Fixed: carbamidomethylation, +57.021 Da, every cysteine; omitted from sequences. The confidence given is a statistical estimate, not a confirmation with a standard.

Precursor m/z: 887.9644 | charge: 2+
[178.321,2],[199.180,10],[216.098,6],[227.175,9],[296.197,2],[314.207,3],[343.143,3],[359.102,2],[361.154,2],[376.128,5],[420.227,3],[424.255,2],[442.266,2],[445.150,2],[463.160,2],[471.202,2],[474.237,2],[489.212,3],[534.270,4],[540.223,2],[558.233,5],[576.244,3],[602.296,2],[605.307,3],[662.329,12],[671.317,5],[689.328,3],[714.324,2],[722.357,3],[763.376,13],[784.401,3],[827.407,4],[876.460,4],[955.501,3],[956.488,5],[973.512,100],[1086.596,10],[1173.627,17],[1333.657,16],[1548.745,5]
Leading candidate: LLSQCSLPLTGANCIK (confidence 0.99)
Theoretical neutral mass: 1773.9117 Da; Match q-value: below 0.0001
Labelled peaks: 420.227 y3, 534.270 y4, 605.307 y5, 662.329 y6, 763.376 y7, 876.460 y8, 973.512 y9, 1086.596 y10, 1173.627 y11, 1333.657 y12, 1548.745 y14, 227.175 b2, 314.207 b3, 442.266 b4, 602.296 b5, 689.328 b6, 955.501 y9-H2O, 956.488 y9-NH3, 722.357 y13-H2O^2+, 296.197 b3-H2O, 424.255 b4-H2O, 671.317 b6-H2O, 784.401 b7-H2O, 199.180 a2, 216.098 internal SQ, 343.143 internal CSL-H2O, 361.154 internal CSL, 376.128 internal SQC, 463.160 internal SQCS, 489.212 internal LSQC

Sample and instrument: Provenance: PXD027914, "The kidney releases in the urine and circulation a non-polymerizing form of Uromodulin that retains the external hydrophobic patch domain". Recorded for this sample: organism: Homo sapiens; method: Orbitrap Fusion Lumos, trypsin digest, EThcD. The protease here was trypsin. Precursor fragmentation: HCD.